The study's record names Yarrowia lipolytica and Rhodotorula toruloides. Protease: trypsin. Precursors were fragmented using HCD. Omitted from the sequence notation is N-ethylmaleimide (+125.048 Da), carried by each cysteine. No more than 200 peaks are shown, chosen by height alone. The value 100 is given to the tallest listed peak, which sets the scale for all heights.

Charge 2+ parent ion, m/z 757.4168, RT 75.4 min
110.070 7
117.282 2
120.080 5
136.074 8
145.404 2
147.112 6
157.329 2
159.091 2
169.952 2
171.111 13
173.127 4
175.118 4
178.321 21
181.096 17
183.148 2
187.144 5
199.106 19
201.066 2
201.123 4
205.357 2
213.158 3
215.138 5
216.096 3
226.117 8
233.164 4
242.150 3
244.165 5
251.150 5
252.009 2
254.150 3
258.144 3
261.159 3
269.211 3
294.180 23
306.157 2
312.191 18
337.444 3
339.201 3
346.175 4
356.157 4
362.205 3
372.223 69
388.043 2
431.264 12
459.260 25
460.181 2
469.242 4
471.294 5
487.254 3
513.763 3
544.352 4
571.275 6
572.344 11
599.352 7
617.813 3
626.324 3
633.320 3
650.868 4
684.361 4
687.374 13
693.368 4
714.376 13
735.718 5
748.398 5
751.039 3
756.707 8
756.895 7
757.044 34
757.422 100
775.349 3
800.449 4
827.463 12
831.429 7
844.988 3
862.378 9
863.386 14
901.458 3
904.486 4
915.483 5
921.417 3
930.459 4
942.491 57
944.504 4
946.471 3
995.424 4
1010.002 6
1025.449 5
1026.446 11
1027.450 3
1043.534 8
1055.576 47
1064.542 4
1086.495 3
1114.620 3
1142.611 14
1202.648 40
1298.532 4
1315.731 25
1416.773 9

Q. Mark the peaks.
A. immonium F (120.08); y1 (147.11); a2 (171.11); b2-18 (181.10); int TL-28 (187.14); b2 (199.11); int TL (215.14); int PQ (226.12); int LF-28 (233.16); y2-17 (258.14); int LF (261.16); b3-18 (294.18); b3 (312.19); int TLF (362.21); y3 (372.22); a4 (431.26); b4 (459.26); y4 (471.29); a5 (544.35); b5 (572.34); y5 (599.35); b6 (687.37); y6 (714.38); prec-18(2+) (748.40); prec(2+) (757.42); b7 (800.45); y7 (827.46); b8 (915.48); y8 (942.49); b9 (1043.53); y9 (1055.58); a10 (1114.62); b10 (1142.61); y10 (1202.65); y11 (1315.73); y12 (1416.77)

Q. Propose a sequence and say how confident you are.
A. PTLFIDIDQVPQK [near certain]

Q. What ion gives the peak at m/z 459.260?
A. m/z 459.260 = b4; the first 4 residues (PTLF), charge 1+.

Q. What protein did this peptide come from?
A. Creatinase/aminopeptidase (AAT19DRAFT_9594, A0A2T0A2N5, Rhodotorula toruloides), residues 286 to 298 (shared; other genes: 2).

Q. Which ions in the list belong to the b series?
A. b2, b3, b4, b5, b6, b7, b8, b9 and b10.

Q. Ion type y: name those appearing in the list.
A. y1, y3, y4, y5, y6, y7, y8, y9, y10, y11 and y12.